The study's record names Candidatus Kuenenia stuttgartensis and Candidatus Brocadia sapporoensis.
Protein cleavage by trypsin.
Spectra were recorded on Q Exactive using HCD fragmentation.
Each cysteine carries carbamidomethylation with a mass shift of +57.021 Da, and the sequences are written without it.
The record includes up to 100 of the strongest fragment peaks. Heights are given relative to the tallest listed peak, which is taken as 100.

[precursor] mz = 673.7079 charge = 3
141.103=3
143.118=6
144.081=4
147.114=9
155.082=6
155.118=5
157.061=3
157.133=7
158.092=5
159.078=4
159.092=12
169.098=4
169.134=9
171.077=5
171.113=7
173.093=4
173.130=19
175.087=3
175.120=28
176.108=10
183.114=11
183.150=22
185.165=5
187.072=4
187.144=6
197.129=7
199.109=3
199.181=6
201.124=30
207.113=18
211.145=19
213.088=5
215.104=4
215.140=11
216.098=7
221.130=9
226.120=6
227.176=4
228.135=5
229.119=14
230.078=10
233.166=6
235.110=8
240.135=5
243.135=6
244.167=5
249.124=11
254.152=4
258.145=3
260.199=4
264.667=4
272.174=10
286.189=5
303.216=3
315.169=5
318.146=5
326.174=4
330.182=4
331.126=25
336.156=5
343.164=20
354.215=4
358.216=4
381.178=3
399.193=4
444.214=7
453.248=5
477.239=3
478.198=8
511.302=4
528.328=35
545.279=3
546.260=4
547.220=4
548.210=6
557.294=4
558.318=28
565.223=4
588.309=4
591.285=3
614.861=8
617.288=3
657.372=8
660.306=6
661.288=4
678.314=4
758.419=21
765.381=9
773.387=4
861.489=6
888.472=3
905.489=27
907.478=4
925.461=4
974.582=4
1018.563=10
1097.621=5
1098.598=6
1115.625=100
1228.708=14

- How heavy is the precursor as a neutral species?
  By the relation M = (m/z − 1.00728) × 3, M is 2018.102 Da.

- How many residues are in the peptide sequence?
  Residue count: 17.

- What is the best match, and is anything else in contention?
  ISFTNDILPLFTEPQKR (99%)

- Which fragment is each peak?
  y1-NH3 = 158.092 | a2 = 173.130 | y1 = 175.120 | b2-H2O = 183.114 | internal-LP-CO = 183.150 | internal-IL-CO = 199.181 | b2 = 201.124 | internal-SF-CO = 207.113 | internal-LP = 211.145 | internal-TN = 216.098 | internal-FT-CO = 221.130 | internal-PQ = 226.120 | internal-IL = 227.176 | internal-DI = 229.119 | internal-ND = 230.078 | internal-SF = 235.110 | internal-FT = 249.124 | y4²⁺ = 264.667 | y2-NH3 = 286.189 | y2 = 303.216 | internal-SFT-H2O = 318.146 | b3-H2O = 330.182 | internal-TND = 331.126 | internal-SFT = 336.156 | internal-NDI = 343.164 | internal-PQK = 354.215 | internal-PLF = 358.216 | internal-TNDI = 444.214 | y7²⁺ = 453.248 | internal-FTND = 478.198 | y4-NH3 = 511.302 | y4 = 528.328 | b5-H2O = 545.279 | b5-NH3 = 546.260 | y9²⁺ = 558.318 | internal-PLFTE = 588.309 | y10²⁺ = 614.861 | y5 = 657.372 | b6-H2O = 660.306 | b6-NH3 = 661.288 | b6 = 678.314 | y6 = 758.419 | b7-H2O = 773.387 | y7 = 905.489 | y9-H2O = 1097.621 | y9-NH3 = 1098.598 | y9 = 1115.625 | y10 = 1228.708

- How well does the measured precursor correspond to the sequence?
  Referenced to the computed m/z of 673.7018, the error is +9.0 ppm.